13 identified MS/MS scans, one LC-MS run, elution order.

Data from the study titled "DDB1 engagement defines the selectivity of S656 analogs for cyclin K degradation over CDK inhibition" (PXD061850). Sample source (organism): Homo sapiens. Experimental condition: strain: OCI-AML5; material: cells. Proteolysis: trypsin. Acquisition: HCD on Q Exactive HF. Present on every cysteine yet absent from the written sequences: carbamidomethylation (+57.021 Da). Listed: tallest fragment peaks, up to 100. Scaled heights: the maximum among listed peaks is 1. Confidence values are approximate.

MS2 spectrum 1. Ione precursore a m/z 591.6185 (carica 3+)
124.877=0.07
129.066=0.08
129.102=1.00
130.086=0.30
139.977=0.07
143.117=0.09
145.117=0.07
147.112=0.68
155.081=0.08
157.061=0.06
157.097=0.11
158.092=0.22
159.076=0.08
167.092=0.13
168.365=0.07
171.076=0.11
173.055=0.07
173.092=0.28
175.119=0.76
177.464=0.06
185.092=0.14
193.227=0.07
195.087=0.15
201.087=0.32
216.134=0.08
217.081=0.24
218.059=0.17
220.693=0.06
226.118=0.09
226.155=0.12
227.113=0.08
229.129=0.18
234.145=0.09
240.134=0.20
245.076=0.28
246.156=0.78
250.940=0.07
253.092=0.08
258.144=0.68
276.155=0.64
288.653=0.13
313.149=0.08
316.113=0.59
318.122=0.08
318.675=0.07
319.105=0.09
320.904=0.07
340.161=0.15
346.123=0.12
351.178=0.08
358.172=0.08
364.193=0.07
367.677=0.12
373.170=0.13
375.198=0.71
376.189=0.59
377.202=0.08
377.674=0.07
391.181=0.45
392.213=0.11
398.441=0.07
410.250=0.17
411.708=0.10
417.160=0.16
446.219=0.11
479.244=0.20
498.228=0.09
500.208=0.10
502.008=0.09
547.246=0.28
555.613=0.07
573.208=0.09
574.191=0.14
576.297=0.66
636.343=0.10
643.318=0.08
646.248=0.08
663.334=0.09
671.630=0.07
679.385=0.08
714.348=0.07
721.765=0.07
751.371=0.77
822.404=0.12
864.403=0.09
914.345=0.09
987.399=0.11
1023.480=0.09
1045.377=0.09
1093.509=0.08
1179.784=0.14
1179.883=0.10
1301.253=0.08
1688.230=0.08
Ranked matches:
1) [+26.0157]-VQRPEDASGGSSPSGTSK (fairly confident)
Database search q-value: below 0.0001
Annotation:
- y1-18, 129.102
- b6, 751.371
- y1, 147.112
- y6, 576.297
- b6^2+, 376.189
- int(EDA), 316.113
- y1-17, 130.086
- b11-17^2+, 547.246
- y5, 479.244
- b3, 410.250
- y6^2+, 288.653
- b6-17^2+, 367.677
- b7, 822.404
- a2, 226.155
- y4, 392.213
- b8-18^2+, 446.219
- b7^2+, 411.708
- b5, 636.343
- y2, 234.145
- y10, 864.403
- y7, 663.334
- int(RPED), 498.228
- b10, 1023.480
- y2-18, 216.134
- b5^2+, 318.675

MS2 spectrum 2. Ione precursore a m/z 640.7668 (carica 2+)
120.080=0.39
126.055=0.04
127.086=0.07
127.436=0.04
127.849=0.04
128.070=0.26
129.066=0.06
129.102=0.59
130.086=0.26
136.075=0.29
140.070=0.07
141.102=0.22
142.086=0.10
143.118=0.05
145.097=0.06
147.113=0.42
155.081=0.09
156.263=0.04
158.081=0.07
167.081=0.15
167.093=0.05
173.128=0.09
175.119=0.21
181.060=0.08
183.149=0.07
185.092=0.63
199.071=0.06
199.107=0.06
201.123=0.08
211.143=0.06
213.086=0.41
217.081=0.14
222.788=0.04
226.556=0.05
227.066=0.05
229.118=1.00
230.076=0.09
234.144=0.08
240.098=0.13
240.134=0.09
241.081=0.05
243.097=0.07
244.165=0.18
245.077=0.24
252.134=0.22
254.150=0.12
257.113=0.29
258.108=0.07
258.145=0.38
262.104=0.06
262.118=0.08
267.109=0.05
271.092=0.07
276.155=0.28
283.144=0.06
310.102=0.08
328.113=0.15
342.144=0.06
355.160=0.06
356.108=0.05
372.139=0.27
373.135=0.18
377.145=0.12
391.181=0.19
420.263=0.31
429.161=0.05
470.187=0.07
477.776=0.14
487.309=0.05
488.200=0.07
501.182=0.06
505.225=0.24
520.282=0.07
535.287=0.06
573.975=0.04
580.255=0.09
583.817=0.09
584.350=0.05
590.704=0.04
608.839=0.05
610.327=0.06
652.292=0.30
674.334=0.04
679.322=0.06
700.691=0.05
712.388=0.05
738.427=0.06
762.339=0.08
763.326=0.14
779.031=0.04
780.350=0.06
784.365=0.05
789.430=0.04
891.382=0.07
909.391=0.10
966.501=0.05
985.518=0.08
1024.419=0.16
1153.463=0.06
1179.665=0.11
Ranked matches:
1) [+26.0157]-TEDEQFNDEK (fairly confident)
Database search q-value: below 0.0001
Annotation:
- a2, 229.118
- y1-18, 129.102
- y1, 147.113
- F immonium, 120.080
- y2-18, 258.145
- y5, 652.292
- b2, 257.113
- y2, 276.155
- b3, 372.139
- y1-17, 130.086
- b1, 128.070
- y4, 505.225
- y3, 391.181
- int(DEQ), 373.135
- y8, 1024.419
- y6-17, 763.326
- int(FND), 377.145
- y7, 909.391
- y6-18, 762.339
- y7-18, 891.382
- y4-17, 488.200
- b4, 501.182
- y6, 780.350
- y9, 1153.463

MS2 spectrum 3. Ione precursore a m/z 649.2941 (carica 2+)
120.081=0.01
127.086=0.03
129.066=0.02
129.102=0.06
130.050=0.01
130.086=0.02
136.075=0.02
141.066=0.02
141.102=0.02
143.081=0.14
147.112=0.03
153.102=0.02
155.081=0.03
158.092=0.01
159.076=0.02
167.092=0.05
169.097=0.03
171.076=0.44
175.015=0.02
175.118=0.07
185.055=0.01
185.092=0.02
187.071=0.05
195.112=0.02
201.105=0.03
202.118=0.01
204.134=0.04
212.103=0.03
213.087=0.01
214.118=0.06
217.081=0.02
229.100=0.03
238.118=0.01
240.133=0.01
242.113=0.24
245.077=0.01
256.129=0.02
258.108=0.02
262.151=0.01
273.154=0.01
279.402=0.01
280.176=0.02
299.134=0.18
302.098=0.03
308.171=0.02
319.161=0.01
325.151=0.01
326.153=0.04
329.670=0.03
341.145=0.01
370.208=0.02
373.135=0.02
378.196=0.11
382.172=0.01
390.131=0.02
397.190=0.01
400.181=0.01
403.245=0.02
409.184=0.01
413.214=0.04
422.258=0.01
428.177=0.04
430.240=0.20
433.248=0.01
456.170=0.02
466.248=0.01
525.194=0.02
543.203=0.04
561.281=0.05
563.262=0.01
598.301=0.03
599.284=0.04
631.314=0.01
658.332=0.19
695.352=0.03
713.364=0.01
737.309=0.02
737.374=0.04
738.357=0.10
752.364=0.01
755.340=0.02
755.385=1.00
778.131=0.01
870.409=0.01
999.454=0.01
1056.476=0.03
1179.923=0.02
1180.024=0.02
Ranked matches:
1) [+26.0157]-SGAGEDPPMPASR (fairly confident)
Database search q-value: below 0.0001
Annotation:
- y7, 755.385
- b2, 171.076
- b3, 242.113
- y4, 430.240
- y6, 658.332
- b4, 299.134
- a2, 143.081
- y7^2+, 378.196
- y7-17, 738.357
- y1, 175.118
- a3, 214.118
- int(GE), 187.071
- y5, 561.281
- y4-17, 413.214
- b5, 428.177
- y7-18, 737.374
- int(PPM), 326.153
- b6, 543.203
- int(PM-28), 201.105
- y6^2+, 329.670
- int(PA), 169.097
- y10, 1056.476
- int(PM), 229.100
- int(GED), 302.098
- b8, 737.309
- int(AGED), 373.135
- int(AGE), 258.108
- b6-18, 525.194
- int(ED-28), 217.081
- int(PP), 195.112
- int(AS-18), 141.066
- int(PA-28), 141.102
- int(GA), 129.066
- int(PAS), 256.129
- int(AS), 159.076
- int(DP-28), 185.092
- int(ED), 245.077
- y1-17, 158.092
- a5, 400.181
- int(DP), 213.087
- int(PMPA), 397.190
- y8, 870.409
- y2, 262.151
- int(PAS-18), 238.118
- y9, 999.454

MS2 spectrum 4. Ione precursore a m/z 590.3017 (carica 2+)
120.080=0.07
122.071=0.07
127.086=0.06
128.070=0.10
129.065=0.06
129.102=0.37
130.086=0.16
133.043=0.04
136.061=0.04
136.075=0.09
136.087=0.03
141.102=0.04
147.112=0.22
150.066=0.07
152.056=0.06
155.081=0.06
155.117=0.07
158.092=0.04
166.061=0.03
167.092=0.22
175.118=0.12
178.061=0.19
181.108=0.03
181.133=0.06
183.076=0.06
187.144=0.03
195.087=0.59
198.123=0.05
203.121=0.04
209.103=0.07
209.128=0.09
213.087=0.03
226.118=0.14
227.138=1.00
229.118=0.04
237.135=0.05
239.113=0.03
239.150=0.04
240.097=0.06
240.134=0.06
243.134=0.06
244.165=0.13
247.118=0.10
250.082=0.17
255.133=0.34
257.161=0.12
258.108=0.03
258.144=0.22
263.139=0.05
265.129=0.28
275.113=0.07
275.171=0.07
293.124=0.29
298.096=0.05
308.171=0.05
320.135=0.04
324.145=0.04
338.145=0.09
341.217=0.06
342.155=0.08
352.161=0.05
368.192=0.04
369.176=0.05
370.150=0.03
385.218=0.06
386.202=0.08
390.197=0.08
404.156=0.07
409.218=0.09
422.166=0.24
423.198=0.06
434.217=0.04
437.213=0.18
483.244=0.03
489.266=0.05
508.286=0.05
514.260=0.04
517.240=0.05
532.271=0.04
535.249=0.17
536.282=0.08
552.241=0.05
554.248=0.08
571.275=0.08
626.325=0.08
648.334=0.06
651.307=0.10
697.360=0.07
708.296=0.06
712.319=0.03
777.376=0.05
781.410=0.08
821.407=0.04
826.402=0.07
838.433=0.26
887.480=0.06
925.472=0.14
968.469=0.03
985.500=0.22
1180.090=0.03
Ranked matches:
1) [+26.0157]-EVVEAHVDQK (fairly confident)
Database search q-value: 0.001
Annotation:
- a2, 227.138
- y1-18, 129.102
- b2, 255.133
- y2-17, 258.144
- y1, 147.112
- int(VEAH), 437.213
- y1-17, 130.086
- y8, 925.472
- y2-18, 257.161
- a1, 128.070
- int(EAH), 338.145
- y5, 626.325
- y3, 390.197
- y6, 697.360
- y2, 275.171
- y7, 826.402
- int(AHVD), 423.198
- int(AHV), 308.171
- y4, 489.266
- int(HVD), 352.161
- int(EAH-18), 320.135
- b4, 483.244

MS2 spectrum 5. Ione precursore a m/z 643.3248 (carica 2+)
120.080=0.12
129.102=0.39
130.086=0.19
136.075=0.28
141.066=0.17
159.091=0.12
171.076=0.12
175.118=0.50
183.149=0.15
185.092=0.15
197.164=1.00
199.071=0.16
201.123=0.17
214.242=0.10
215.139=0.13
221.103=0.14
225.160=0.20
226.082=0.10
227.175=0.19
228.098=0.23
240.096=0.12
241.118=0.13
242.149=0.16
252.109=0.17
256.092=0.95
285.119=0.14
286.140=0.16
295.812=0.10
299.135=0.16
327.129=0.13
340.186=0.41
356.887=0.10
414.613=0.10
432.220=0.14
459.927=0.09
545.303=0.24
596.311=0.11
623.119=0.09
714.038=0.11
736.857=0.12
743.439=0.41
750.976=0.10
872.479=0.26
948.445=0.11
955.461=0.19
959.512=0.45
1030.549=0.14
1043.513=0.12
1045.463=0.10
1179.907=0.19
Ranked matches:
1) [+26.0157]-NDASEVVLAGER (fairly confident)
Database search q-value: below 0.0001
Annotation:
- b2, 256.092
- y1, 175.118
- y9, 959.512
- y7, 743.439
- y8, 872.479
- y5, 545.303
- a2, 228.098
- b1, 141.066
- a3, 299.135
- int(LAG), 242.149
- y4, 432.220
- y10, 1030.549
- b3, 327.129

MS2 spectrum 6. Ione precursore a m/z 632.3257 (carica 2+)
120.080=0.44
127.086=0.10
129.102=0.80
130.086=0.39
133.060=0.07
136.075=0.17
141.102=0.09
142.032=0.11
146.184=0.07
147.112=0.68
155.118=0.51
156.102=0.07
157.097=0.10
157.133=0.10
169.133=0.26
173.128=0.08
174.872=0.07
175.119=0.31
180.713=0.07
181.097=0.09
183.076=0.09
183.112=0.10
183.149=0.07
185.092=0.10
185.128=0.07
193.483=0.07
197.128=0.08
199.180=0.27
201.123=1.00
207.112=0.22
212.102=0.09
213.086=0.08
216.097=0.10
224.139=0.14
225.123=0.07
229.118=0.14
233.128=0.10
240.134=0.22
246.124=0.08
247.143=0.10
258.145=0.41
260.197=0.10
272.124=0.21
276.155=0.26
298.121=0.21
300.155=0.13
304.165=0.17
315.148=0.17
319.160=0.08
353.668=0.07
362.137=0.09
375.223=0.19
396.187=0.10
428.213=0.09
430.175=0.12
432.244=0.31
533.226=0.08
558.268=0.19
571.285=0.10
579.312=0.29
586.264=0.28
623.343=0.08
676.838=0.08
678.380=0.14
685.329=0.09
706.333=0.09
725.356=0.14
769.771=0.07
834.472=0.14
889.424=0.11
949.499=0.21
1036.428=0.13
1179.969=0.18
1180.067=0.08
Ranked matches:
1) [+26.0157]-CKDGVVFGVEK (fairly confident)
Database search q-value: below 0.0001
Annotation:
- y1-18, 129.102
- y1, 147.112
- F immonium, 120.080
- y2-18, 258.145
- y1-17, 130.086
- y4, 432.244
- y5, 579.312
- b5, 586.264
- y2, 276.155
- y9, 949.499
- b2-17, 298.121
- int(DGV), 272.124
- a5, 558.268
- y3, 375.223
- b2, 315.148
- int(VFG), 304.165
- y6, 678.380
- y8, 834.472
- b3, 430.175
- b8, 889.424
- b6, 685.329

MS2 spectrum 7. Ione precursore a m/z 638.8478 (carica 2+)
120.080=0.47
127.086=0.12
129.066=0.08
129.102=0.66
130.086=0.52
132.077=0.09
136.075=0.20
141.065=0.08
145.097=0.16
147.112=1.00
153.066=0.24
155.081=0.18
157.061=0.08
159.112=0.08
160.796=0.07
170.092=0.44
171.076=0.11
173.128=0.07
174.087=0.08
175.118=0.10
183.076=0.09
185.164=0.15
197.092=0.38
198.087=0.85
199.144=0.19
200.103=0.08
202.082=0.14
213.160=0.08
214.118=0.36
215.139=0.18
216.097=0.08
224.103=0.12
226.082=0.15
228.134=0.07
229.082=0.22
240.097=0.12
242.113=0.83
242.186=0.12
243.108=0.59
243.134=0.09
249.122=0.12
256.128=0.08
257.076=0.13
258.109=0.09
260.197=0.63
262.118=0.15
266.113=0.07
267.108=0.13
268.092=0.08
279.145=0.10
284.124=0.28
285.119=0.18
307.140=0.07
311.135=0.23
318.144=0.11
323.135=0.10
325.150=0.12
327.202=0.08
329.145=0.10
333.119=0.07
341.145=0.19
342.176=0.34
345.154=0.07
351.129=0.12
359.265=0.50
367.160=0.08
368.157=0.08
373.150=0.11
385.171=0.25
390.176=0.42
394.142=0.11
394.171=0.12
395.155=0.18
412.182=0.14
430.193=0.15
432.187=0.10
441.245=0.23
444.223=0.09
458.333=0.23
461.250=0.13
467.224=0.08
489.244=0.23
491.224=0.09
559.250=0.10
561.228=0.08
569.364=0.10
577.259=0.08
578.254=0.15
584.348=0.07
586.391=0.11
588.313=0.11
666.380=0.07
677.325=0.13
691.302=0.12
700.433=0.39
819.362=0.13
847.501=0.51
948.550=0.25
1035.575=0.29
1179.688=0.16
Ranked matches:
1) [+26.0157]-TNSTFNQVVLK (fairly confident)
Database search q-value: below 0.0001
Annotation:
- y1, 147.112
- b2, 242.113
- y1-18, 129.102
- y2, 260.197
- y1-17, 130.086
- y7, 847.501
- y3, 359.265
- F immonium, 120.080
- int(FNQ), 390.176
- y6, 700.433
- a2, 214.118
- int(NQV), 342.176
- y9, 1035.575
- y8, 948.550
- y4, 458.333
- b3-18, 311.135
- int(FNQV), 489.244
- int(NQVV), 441.245
- b4, 430.193
- b4-18, 412.182
- b7, 819.362
- y2-18, 242.186
- b6, 691.302
- b2-18, 224.103
- y5, 586.391
- y5-17, 569.364
- b3, 329.145
- b5-18, 559.250
- int(TFNQ), 491.224
- int(QVV), 327.202
- b5, 577.259

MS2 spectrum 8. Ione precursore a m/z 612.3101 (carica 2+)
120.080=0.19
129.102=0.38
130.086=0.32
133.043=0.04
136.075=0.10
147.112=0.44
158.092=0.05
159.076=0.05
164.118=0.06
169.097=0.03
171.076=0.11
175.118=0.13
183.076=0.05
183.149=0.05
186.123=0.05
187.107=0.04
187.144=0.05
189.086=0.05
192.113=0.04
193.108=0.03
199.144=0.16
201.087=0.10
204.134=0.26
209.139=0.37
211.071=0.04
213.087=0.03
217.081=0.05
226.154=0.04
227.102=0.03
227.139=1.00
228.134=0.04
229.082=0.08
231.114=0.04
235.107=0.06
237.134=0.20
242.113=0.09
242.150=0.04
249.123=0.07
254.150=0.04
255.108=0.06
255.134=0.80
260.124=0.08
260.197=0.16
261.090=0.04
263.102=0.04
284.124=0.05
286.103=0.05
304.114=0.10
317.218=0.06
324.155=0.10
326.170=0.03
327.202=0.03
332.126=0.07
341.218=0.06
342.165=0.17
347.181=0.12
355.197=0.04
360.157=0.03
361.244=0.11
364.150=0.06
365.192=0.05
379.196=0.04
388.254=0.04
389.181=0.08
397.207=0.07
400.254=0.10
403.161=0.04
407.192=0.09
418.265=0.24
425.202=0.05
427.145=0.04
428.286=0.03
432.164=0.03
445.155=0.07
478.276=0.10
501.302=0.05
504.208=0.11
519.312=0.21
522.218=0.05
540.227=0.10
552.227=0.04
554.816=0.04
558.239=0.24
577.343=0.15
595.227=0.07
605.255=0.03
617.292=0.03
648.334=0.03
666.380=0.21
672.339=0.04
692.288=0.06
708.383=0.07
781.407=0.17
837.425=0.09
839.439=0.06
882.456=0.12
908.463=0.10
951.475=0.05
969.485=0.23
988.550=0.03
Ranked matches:
1) [+26.0157]-LDSTDFTGTIK (fairly confident)
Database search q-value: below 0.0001
Annotation:
- a2, 227.139
- b2, 255.134
- y1, 147.112
- y1-18, 129.102
- y1-17, 130.086
- y4, 418.265
- b5, 558.239
- y9, 969.485
- y6, 666.380
- y5, 519.312
- F immonium, 120.080
- b3, 342.165
- y7, 781.407
- y2, 260.197
- y8, 882.456
- int(ST-18), 171.076
- y3, 361.244
- y4-18, 400.254
- b5-18, 540.227
- b3-18, 324.155
- int(DST), 304.114
- int(TGT-18), 242.113
- int(FTGT), 407.192
- int(TGT), 260.124
- int(FT), 249.123
- int(DF-28), 235.107
- int(TDF), 364.150
- y5-18, 501.302
- y9-18, 951.475
- int(TG), 159.076
- int(DST-18), 286.103
- int(TD), 217.081
- b4-18, 425.202
- int(ST), 189.086
- int(FT-18), 231.114
- int(DF), 263.102

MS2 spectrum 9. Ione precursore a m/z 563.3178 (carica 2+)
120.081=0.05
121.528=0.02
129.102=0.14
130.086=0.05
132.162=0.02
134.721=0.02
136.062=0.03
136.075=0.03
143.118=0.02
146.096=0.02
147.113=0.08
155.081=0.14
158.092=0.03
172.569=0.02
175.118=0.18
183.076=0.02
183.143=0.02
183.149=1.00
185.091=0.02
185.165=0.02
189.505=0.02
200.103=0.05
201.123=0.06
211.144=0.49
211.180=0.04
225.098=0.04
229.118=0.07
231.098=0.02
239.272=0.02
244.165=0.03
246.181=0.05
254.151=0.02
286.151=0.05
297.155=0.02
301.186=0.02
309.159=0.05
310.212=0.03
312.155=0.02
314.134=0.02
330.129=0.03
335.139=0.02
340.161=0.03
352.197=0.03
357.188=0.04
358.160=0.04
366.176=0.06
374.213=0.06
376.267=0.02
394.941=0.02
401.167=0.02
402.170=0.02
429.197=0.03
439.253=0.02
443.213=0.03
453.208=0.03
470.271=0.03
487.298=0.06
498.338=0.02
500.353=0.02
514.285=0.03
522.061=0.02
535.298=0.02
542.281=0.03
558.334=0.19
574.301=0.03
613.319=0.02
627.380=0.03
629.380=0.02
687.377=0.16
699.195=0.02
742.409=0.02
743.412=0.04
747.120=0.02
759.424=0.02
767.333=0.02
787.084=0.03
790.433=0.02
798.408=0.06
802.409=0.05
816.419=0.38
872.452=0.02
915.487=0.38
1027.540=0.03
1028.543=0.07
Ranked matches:
1) [+26.0157]-ALVEEALAQR (fairly confident)
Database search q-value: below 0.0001
Annotation:
- a2, 183.149
- b2, 211.144
- y8, 915.487
- y7, 816.419
- y5, 558.334
- y1, 175.118
- y6, 687.377
- int(VE), 229.118
- y4, 487.298
- int(VE-28), 201.123
- y3, 374.213
- y7-18, 798.408
- int(AQ), 200.103
- y2-17, 286.151
- int(VEE), 358.160
- y3-17, 357.188
- int(VEEA), 429.197
- int(EEA), 330.129
- y1-17, 158.092
- y4-17, 470.271
- b3, 310.212
- int(EEAL), 443.213
- b4, 439.253

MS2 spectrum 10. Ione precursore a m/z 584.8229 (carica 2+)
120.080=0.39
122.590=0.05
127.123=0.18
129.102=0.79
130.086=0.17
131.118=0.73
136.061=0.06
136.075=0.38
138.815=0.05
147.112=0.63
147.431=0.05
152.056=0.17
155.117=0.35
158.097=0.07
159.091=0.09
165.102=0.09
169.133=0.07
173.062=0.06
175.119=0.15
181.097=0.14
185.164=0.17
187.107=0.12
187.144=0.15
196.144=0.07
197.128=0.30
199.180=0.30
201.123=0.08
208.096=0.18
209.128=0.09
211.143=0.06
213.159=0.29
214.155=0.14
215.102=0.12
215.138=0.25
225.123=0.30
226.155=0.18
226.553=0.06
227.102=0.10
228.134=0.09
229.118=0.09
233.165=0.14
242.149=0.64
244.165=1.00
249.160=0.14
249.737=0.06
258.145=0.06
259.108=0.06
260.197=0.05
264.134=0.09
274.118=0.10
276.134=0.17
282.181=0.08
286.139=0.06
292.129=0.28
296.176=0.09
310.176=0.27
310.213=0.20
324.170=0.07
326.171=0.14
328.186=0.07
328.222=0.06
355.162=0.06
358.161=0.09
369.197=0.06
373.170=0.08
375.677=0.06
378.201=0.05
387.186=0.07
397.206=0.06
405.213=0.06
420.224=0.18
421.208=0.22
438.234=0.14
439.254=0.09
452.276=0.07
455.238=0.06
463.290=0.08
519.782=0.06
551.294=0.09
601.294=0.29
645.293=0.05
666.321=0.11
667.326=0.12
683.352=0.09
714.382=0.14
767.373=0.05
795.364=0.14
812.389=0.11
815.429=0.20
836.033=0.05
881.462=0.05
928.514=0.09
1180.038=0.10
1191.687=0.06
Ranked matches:
1) [+26.0157]-KWNLDELPK (fairly confident)
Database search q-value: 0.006
Annotation:
- y2, 244.165
- y1-18, 129.102
- y1, 147.112
- b1, 155.117
- a1, 127.123
- y2-18, 226.155
- y1-17, 130.086
- b6-17, 795.364
- b5-17, 666.321
- b6, 812.389
- W immonium, 159.091
- b5, 683.352
- b4-17, 551.294
- int(LDE), 358.161
- b2-17, 324.170
- b3, 455.238

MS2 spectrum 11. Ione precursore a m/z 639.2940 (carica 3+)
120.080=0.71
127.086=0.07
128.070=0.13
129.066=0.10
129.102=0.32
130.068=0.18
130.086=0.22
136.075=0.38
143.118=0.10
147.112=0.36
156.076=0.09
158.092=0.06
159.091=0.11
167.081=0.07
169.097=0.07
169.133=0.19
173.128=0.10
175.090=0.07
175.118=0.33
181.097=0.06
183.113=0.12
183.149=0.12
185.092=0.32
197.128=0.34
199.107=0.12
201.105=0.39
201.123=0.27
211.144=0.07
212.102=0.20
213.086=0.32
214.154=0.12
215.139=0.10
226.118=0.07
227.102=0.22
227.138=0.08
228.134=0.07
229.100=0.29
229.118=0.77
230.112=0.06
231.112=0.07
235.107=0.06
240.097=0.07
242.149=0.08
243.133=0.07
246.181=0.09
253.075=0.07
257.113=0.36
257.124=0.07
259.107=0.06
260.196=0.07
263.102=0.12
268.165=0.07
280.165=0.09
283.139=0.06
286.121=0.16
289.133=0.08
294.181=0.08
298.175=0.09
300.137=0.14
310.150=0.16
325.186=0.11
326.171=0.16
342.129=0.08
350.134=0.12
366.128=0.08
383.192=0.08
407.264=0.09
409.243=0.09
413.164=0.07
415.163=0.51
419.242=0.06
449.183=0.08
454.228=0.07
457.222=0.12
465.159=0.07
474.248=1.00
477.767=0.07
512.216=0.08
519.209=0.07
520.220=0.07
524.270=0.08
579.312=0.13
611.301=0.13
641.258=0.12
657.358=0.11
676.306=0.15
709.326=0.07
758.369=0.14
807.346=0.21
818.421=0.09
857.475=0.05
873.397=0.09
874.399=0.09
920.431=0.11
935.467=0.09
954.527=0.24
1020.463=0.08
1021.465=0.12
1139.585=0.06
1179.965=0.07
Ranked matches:
1) [+26.0157]-AMADPEVQQIMSDPAMR (fairly confident)
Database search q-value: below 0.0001
Annotation:
- y4, 474.248
- b4, 415.163
- a2, 201.105
- y1, 175.118
- b2, 229.100
- y7, 807.346
- int(PEV), 326.171
- y6, 676.306
- b3, 300.137
- y4-17, 457.222
- b6, 641.258
- y8, 920.431
- int(DPE), 342.129
- b5, 512.216
- y2-17, 289.133
- int(ADPE), 413.164
- int(PEVQ), 454.228
- y1-17, 158.092

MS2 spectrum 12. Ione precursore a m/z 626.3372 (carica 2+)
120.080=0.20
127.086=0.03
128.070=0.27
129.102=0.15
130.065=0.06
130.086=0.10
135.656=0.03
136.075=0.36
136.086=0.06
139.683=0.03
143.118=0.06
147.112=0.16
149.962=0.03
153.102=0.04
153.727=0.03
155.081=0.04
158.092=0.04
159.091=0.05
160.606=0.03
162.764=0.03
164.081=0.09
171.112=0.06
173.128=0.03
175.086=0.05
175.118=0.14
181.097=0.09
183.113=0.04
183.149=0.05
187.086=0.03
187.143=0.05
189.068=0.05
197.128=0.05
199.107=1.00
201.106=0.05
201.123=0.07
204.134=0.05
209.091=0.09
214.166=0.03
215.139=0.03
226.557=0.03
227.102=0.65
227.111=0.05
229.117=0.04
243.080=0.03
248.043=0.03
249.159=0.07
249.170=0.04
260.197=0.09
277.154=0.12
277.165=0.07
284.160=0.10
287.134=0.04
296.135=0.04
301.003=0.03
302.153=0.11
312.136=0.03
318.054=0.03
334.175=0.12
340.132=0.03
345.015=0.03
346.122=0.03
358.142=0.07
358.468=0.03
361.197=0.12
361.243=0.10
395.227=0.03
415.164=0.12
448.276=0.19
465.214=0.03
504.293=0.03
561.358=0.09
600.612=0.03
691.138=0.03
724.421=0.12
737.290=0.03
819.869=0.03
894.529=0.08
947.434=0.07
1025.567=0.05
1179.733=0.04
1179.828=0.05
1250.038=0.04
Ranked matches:
1) [+26.0157]-EAMGIYISTLK (fairly confident)
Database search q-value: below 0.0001
Annotation:
- a2, 199.107
- b2, 227.102
- Y immonium, 136.075
- a1, 128.070
- y4, 448.276
- y1, 147.112
- y1-18, 129.102
- int(GIY), 334.175
- y6, 724.421
- int(IY), 277.154
- b4, 415.164
- int(MGI), 302.153
- y1-17, 130.086
- y3, 361.243
- y5, 561.358
- b2-18, 209.091
- y2, 260.197
- y8, 894.529
- int(IS), 201.123
- int(IY-28), 249.159
- b3, 358.142
- int(GI-28), 143.118
- int(GI), 171.112
- y9, 1025.567
- int(TL-18), 197.128
- int(TL-28), 187.143
- int(MG), 189.068
- int(IS-18), 183.113
- b3-18, 340.132
- int(TL), 215.139
- int(IS-28), 173.128
- int(MGIY), 465.214

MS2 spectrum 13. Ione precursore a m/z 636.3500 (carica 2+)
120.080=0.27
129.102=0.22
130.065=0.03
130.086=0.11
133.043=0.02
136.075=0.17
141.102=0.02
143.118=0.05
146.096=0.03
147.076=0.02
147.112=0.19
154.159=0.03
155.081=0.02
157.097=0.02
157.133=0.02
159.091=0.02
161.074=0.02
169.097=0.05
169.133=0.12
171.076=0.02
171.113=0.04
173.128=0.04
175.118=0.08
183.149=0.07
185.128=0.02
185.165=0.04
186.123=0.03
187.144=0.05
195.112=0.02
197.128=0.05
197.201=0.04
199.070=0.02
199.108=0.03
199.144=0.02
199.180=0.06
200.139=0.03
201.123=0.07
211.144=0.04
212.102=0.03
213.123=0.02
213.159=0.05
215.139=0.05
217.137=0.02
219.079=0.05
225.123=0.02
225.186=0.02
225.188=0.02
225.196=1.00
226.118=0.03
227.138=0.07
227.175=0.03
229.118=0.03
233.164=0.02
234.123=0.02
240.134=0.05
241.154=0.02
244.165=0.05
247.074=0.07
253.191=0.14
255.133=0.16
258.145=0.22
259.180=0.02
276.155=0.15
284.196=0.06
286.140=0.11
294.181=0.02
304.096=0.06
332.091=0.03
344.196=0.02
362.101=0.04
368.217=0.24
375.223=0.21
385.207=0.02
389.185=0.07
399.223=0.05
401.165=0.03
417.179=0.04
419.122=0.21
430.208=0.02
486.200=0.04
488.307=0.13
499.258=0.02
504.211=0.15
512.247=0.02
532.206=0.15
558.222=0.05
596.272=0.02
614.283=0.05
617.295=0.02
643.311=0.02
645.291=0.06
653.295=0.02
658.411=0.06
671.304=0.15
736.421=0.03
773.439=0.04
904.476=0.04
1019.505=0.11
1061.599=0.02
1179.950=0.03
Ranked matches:
1) [+26.0157]-LLDMDGIIVEK (fairly confident)
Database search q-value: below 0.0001
Annotation:
- a2, 225.196
- b3, 368.217
- y1-18, 129.102
- y2-18, 258.145
- y3, 375.223
- int(DMDG), 419.122
- y1, 147.112
- y2, 276.155
- b6, 671.304
- b2, 253.191
- y4, 488.307
- y1-17, 130.086
- int(DGI), 286.140
- y9, 1019.505
- int(LD-28), 201.123
- int(DM), 247.074
- int(II-28), 199.180
- int(MDG), 304.096
- int(GII), 284.196
- y6, 658.411
- int(DM-28), 219.079
- b5, 614.283
- int(DGII), 399.223
- int(IV), 213.159
- int(GI-28), 143.118
- y8, 904.476
- int(IV-28), 185.165
- int(MDGI), 417.179
- y7, 773.439
- int(DMD), 362.101
- int(GI), 171.113
- int(LD), 229.118
- int(II), 227.175
- b6-18, 653.295
- b4, 499.258
- b5-18, 596.272
- a6, 643.311